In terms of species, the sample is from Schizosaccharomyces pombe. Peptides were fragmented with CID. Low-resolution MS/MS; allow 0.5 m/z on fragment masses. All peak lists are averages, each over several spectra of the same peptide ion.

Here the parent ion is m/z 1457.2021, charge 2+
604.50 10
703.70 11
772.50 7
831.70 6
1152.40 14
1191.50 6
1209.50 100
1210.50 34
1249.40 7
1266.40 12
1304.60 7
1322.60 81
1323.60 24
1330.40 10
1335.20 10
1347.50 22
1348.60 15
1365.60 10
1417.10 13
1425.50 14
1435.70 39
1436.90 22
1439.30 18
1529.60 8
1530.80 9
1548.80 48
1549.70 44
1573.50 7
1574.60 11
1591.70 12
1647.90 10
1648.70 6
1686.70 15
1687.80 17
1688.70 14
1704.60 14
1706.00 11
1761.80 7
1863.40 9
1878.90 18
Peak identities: 1152.40 [y12], 1209.50 [y13], 1322.60 [y14], 1435.70 [y15], 1548.80 [y16], 1647.90 [y17], 1878.90 [y19], 1266.40 [b12], 1365.60 [b13], 1591.70 [b15], 1761.80 [b17], 1191.50 [y13-H2O], 1304.60 [y14-H2O], 1530.80 [y16-H2O], 1249.40 [b12-NH3], 1347.50 [b13-H2O], 1574.60 [b15-NH3], 1686.70 [b16-H2O], 1687.80 [b16-NH3], 1210.50 [y13 M+1], 1323.60 [y14 M+1], 1348.60 [b13-H2O M+1], 1549.70 [y16 M+1], 1688.70 [b16-NH3 M+1]
Possible peptides: {"NM[+15.9949]ITGTSQADC[+57.0215]AVLIIGGGTGEFEAGISK": "good"}
Formula: C122H201N33O45S2; Matched intensity: 76%; Bonds covered: 7 of 28; Protein: Elongation factor 1-alpha-A (tef101, P0CT53); Protein positions: 101-129